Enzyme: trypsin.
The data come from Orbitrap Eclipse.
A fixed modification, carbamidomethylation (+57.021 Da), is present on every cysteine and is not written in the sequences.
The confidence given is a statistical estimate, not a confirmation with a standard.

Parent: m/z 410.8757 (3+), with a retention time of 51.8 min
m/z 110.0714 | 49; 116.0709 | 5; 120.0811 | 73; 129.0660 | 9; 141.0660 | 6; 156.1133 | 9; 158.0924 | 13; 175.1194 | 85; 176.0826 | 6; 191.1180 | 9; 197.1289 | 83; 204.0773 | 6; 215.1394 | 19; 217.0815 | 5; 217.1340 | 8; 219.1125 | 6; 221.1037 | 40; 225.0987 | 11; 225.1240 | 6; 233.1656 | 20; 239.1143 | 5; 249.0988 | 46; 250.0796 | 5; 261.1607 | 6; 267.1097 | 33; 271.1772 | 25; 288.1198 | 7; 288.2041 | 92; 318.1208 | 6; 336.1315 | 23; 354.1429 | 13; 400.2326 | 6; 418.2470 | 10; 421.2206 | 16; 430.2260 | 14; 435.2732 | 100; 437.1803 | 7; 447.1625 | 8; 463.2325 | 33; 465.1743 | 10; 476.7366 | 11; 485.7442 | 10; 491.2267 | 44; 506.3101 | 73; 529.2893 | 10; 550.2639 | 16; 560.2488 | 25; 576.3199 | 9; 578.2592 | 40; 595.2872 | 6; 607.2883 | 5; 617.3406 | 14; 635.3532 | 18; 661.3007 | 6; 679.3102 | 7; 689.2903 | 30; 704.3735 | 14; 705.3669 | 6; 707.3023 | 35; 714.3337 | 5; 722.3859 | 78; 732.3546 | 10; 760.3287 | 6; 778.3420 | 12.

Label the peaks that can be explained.
y1 +R 175.1194
y2 +I 288.2041
y3 +F 435.2732
y4 +A 506.3101
y5 +E 635.3532
y6 +S 722.3859
y7^2 +H 430.2260
y1-17 158.0924
y2-17 271.1772
y3-17 418.2470
y5-18 617.3406
y6-18 704.3735
y7-18^2 421.2206
y8-18^2 485.7442
b2-18 225.1240
b4-18 491.2267
b5-18 578.2592
b6-18 707.3023
b7-18 778.3420
a2 215.1394
internal AF-28 191.1180
internal SE 217.0815
internal AF 219.1125
internal HS 225.0987
internal FI-28 233.1656
internal EH-28 239.1143
internal EH-18 249.0988
internal FI 261.1607
internal EH 267.1097
internal SEA 288.1198
internal EHS-18 336.1315
internal EHS 354.1429
H immonium 110.0714
F immonium 120.0811

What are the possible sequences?
ELEHSEAFIR
Match confidence: 99%

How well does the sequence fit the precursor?
The theoretical value, m/z 410.8753, yields a relative error of +1.0 ppm.

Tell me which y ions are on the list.
y1, y2, y3, y4, y5, y6 and y7.

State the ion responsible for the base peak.
m/z 435.2732, ion y3, the last 3 residues (FIR), charge 1+.